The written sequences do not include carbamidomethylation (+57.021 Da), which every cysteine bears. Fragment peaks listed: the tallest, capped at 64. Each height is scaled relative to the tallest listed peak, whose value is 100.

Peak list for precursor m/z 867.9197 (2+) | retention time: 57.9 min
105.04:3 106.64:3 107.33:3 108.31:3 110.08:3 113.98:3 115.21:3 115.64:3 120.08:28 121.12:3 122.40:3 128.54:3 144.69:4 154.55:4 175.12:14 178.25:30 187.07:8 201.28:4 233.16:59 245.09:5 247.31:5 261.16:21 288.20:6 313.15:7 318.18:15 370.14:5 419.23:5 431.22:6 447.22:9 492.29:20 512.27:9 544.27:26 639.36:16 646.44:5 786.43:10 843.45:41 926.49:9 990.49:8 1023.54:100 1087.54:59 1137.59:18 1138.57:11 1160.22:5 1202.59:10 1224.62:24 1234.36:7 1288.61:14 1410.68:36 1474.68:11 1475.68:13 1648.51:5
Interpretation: FIGESNPM[Oxidation]GFFGFIR [0.99]
Mods: oxidation on M8
Chemical formula: C82H115N19O21S
Monoisotopic mass: 1733.8236 Da
Bond coverage: 11 of 14
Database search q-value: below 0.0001
Order not fixed by the main ion series: F1-I2, S5-N6, G12-F13
Marked peaks: 1023.54 -> y9-64; 1087.54 -> y9; 233.16 -> a2; 843.45 -> y7; 1410.68 -> y13-64; 120.08 -> imm. F; 544.27 -> y9^2; 1224.62 -> y11-64; 261.16 -> b2; 492.29 -> y4; 1137.59 -> y10-64; 639.36 -> y5; 318.18 -> b3; 175.12 -> y1; 1288.61 -> y11; 1475.68 -> y13 M+1; 1474.68 -> y13; 786.43 -> y6; 512.27 -> y9-64^2; 926.49 -> y8-64; 447.22 -> b4; 187.07 -> GE internal; 990.49 -> y8; 288.20 -> y2; 245.09 -> PM[Oxidation] internal; 419.23 -> a4

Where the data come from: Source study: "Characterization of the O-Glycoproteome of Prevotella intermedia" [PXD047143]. Derived from Prevotella intermedia ATCC 25611 = DSM 20706. Sample conditions: strain: ATCC 25611. Cleaved with trypsin. Mass spectrometer: Orbitrap Fusion Lumos.